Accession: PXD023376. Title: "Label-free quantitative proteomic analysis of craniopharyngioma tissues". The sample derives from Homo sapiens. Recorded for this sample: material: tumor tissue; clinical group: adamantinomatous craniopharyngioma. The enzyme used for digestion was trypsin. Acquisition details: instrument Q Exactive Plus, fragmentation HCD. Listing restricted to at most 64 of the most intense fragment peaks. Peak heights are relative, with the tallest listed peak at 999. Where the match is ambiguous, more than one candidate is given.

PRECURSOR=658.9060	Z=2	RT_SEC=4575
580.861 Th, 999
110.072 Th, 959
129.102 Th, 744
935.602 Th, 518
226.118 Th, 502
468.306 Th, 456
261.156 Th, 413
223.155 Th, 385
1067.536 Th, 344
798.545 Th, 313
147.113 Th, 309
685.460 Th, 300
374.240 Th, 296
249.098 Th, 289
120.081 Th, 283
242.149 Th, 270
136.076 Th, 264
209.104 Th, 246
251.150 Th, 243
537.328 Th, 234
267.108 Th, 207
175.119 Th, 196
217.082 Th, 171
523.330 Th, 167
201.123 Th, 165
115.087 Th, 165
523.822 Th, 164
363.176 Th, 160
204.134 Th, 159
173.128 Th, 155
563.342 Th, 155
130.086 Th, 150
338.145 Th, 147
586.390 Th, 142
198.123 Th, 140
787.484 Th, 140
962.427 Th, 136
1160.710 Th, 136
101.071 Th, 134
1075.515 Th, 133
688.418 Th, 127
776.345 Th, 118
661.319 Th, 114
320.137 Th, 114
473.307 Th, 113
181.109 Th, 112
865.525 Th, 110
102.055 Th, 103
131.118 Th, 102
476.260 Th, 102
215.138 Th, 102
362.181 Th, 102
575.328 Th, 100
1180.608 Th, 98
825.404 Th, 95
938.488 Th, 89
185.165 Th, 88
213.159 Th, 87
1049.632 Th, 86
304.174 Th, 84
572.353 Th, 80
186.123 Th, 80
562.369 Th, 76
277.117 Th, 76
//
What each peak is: [(101.071, "imm. Q"), (110.072, "imm. H"), (129.102, "a(2)"), (130.086, "y(1)-NH3"), (147.113, "y(1)"), (185.165, "internal LV-CO"), (186.123, "y(2)-H2O"), (198.123, "internal PQ-CO"), (204.134, "y(2)"), (213.159, "internal LV"), (223.155, "internal HL-CO"), (226.118, "internal PQ"), (251.150, "internal HL"), (261.156, "y(3)"), (363.176, "internal PQH"), (374.240, "y(4)"), (468.306, "y(9)++"), (473.307, "y(5)"), (476.260, "internal PQHL"), (523.822, "y(10)-NH3++"), (572.353, "y(11)-NH3++"), (575.328, "internal PQHLV"), (580.861, "y(11)++"), (586.390, "y(6)"), (685.460, "y(7)"), (688.418, "internal PQHLVL"), (798.545, "y(8)"), (935.602, "y(9)"), (1160.710, "y(11)")]
Peptide: GVPQHLVLVLGGK
Est. probability: 0.99
Mods: none; Calculated mass: 1315.7976 Da; Precursor mass error: -0.1 ppm; Matched intensity: 61%; Bonds covered: 10 of 12; Protein match: Collagen alpha-3(VI) chain (COL6A3, P12111); Location: 1539-1551; Neutral mass: 1315.797 Da; Termini: one end was not made by the enzyme